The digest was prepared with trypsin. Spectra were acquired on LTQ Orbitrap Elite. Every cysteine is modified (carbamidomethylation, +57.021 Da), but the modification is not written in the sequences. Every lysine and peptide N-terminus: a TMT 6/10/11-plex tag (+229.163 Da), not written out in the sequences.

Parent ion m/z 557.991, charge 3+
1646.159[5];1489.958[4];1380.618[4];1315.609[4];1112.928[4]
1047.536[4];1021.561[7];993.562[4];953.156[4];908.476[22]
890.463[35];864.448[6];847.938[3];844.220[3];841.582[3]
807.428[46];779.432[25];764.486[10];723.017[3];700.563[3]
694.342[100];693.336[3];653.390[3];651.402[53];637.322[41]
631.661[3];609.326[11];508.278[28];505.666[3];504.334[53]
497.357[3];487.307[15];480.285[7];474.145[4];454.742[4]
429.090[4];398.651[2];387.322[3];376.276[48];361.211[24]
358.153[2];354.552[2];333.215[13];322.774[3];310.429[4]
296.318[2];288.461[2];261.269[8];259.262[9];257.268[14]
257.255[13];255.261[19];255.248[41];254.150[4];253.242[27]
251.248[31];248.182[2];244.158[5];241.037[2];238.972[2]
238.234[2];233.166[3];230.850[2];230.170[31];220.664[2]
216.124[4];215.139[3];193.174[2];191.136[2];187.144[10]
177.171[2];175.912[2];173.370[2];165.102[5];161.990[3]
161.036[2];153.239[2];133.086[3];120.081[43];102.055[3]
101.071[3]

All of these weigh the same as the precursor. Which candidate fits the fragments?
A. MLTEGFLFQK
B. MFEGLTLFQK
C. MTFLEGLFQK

Answer: B
Ion matches (b and y): 7 for A, 11 for B and 8 for C.

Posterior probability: 99%
Fragment annotation:
b4+: 694.342
y3+: 651.402
y2+: 504.334
y1+: 376.276
b5+: 807.428
Imm-F: 120.081
b3+: 637.322
b6-H2O+: 890.463
whole tag: 230.170
b2+: 508.278
a5+: 779.432
b1+: 361.211
b6+: 908.476
y2-NH3+: 487.307
a1+: 333.215
a3+: 609.326
y4+: 764.486
int LT-CO: 187.144
b7+: 1021.561
a2+: 480.285
y2-NH3++: 244.158
a7+: 993.562
Imm-E: 102.055
Imm-Q: 101.071
int LT: 215.139